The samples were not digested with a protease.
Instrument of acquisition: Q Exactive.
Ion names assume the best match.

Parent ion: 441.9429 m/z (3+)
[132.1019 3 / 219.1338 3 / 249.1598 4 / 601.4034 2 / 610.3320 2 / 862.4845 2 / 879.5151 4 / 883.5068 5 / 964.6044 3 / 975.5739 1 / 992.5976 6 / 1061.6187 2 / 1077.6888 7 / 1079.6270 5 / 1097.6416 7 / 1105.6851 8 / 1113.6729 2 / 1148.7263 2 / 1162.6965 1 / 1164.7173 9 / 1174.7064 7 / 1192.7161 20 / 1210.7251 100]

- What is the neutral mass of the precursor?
  Mass (neutral) 1322.807 Da, computed as (m/z − 1.00728) × 3.

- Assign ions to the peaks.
  132.1019 is y1+, 219.1338 is y2+, 601.4034 is y5+, 610.3320 is internal PRLQD, 862.4845 is b7-NH3+, 879.5151 is b7+, 964.6044 is a8+, 975.5739 is b8-NH3+, 992.5976 is b8+, 1077.6888 is a9+, 1105.6851 is b9+, 1113.6729 is y9+, 1164.7173 is a10+, 1174.7064 is b10-H2O+, 1192.7161 is b10+, 1210.7251 is y10+

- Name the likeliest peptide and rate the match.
  #1 IPRLQDRLLSL (near certain, 99%)

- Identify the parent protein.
  Centrosomal protein of 295 kDa (CEP295, Q9C0D2), residues 1582 to 1592.